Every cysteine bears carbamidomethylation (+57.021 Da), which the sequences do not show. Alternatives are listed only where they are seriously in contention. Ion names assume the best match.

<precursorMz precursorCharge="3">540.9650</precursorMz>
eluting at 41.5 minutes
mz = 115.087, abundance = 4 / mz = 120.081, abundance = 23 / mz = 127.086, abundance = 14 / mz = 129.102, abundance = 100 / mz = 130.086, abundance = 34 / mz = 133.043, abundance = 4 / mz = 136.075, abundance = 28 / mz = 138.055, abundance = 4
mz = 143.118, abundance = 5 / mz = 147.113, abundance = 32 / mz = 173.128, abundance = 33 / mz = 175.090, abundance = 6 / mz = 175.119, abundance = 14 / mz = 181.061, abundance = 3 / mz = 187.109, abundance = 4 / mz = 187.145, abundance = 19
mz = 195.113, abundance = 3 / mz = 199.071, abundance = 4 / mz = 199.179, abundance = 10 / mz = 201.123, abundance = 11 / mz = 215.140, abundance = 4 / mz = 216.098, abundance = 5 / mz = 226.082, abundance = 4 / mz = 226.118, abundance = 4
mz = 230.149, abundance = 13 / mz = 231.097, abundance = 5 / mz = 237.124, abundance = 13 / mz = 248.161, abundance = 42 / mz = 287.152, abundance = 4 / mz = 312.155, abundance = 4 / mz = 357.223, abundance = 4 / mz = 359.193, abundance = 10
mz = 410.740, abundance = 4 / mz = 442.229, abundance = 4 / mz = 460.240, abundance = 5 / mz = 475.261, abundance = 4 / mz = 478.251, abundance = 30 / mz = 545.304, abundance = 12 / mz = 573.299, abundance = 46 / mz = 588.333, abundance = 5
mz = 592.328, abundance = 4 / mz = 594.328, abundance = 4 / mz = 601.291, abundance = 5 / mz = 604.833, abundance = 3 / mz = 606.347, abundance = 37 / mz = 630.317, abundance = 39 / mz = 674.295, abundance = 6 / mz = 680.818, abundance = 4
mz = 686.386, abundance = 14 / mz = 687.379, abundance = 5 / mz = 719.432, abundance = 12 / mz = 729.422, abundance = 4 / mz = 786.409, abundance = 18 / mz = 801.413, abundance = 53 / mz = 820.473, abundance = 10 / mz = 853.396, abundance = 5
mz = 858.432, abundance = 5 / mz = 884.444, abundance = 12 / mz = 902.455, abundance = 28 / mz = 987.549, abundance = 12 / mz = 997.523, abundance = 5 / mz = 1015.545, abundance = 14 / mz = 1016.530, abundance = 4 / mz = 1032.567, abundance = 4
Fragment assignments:
147.113: y1
248.161: y2
478.251: y4
606.347: y5
719.432: y6
820.473: y7
410.740: y7²⁺
201.123: b2
357.223: b3
573.299: b5
287.152: b5²⁺
686.386: b6
801.413: b7
902.455: b8
1015.545: b9
687.379: b12²⁺
129.102: y1-H2O
130.086: y1-NH3
230.149: y2-H2O
359.193: y3-H2O
460.240: y4-H2O
588.333: y5-H2O
884.444: b8-H2O
997.523: b9-H2O
173.128: a2
545.304: a5
987.549: a9
187.145: internal-TI-CO
215.140: internal-TI
231.097: internal-TE
ID: SLRSEIDTIKTETK [0.99]
Bonds covered: 10 of 13 | Measured neutral mass: 1619.873 Da

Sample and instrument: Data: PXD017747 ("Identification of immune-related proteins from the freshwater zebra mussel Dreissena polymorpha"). The biological material was derived from Dreissena polymorpha. Digestion of the proteins employed trypsin. Instrument | Q Exactive HF.